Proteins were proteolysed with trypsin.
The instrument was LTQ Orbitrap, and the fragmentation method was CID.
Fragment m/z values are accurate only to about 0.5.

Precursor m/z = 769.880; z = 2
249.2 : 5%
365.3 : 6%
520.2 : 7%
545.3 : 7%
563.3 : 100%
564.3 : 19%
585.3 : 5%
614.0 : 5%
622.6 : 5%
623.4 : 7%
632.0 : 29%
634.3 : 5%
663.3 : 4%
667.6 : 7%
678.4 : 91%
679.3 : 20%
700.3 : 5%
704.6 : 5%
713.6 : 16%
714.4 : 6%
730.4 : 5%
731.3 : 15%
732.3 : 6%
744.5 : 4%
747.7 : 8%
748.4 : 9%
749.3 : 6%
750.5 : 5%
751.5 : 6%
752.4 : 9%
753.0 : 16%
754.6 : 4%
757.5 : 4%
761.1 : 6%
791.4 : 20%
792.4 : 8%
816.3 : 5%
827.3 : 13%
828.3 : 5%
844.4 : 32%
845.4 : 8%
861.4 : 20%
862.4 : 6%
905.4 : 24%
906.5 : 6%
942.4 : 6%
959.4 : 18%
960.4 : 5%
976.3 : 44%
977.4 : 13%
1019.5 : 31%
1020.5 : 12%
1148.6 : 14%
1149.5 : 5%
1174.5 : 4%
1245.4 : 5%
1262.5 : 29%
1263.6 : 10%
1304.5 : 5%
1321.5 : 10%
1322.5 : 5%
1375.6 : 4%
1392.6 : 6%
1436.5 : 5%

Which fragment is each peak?
y3 +FAK 365.3, y5 +PT 563.3, y6 +D 678.4, y7 +I 791.4, y8 +N 905.4, y9 +N 1019.5, y10 +E 1148.6, y11 +N 1262.5, y11++ 632.0, y12++ +Y 713.6, b4 520.2, b5 +N 634.3, b6 +N 748.4, b7 +I 861.4, b8 +D 976.3, b10 +PT 1174.5, b11 +F 1321.5, b12 +A 1392.6, y5-H2O 545.3, b6-H2O 730.4, b6-NH3 731.3, b7-NH3 844.4, b8-NH3 959.4, b11-NH3 1304.5, b12-NH3 1375.6, a2 249.2, y5 isotope 564.3, y6 isotope 679.3, b6-NH3 isotope 732.3, y7 isotope 792.4, b7-NH3 isotope 845.4, b7 isotope 862.4, y8 isotope 906.5, b8-NH3 isotope 960.4, b8 isotope 977.4, y9 isotope 1020.5, y10 isotope 1149.5, y11 isotope 1263.6, b11 isotope 1322.5

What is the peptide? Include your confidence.
* IYNENNIDPTFAK, 99%

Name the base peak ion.
Peak m/z 563.3 -> y5: the last 5 residues (PTFAK), charge 1+.

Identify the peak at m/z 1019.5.
m/z 1019.5 is identified as y9, representing the last 9 residues (NNIDPTFAK), charge 1+.

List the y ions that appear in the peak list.
y3, y5, y6, y7, y8, y9, y10, y11 and y12.

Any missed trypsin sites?
Missed cleavages: none.